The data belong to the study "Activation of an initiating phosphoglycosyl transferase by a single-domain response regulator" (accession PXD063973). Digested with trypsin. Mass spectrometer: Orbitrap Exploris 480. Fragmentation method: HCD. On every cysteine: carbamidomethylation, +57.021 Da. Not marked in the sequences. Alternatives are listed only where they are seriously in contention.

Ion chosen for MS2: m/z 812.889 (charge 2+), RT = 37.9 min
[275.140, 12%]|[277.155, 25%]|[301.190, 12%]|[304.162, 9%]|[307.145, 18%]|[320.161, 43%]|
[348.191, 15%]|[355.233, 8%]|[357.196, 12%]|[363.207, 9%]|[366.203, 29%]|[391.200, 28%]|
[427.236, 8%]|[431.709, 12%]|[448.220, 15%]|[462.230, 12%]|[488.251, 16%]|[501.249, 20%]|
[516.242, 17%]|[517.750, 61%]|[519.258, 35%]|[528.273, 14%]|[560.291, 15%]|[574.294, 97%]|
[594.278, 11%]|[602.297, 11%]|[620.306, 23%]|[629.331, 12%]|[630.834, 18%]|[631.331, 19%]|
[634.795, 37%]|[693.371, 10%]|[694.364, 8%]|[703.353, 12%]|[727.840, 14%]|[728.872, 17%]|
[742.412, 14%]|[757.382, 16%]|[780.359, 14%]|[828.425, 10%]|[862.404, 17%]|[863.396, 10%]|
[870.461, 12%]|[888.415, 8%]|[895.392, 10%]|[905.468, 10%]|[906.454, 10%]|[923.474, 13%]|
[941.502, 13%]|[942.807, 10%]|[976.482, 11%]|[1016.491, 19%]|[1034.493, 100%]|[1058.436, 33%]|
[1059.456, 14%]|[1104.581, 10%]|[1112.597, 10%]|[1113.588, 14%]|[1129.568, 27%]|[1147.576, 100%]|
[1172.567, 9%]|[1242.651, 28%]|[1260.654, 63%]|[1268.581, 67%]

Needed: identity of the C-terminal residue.
Lysine, written K.

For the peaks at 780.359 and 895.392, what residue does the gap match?
A difference of 115.033 is observed; it matches aspartate (D), residue mass 115.027.

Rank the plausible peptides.
VAWPIYDWMGVCK
ID confidence: almost certain

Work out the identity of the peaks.
y2 = 307.145 | b3 = 357.196 | y5 = 594.278 | y10++ = 634.795 | y11++ = 727.840 | y6 = 780.359 | y7 = 895.392 | y8 = 1058.436 | y10 = 1268.581

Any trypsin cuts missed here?
The peptide contains none.